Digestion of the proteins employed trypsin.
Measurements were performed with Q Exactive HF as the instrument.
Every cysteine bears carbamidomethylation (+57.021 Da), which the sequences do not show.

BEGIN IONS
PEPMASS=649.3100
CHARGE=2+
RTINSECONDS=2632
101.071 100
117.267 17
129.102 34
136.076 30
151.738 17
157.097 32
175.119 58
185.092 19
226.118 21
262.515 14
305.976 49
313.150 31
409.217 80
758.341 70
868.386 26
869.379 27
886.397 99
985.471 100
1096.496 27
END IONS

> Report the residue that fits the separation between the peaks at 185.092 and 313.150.
The gap is 128.058, which matches glutamine (Q), residue mass 128.059.

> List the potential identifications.
SPQVQSFDFSR (99%)

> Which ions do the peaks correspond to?
imm(Q) 101.071 | a2 157.097 | y1 175.119 | b2 185.092 | int. PQ 226.118 | b3 313.150 | y3 409.217 | y6 758.341 | y7-H2O 868.386 | y7-NH3 869.379 | y7 886.397 | y8 985.471 | y9-NH3 1096.496

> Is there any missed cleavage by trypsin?
No missed cleavages.

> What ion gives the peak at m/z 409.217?
The peak at m/z 409.217 is assigned to y3, which represents the last 3 residues (FSR), charge 1+.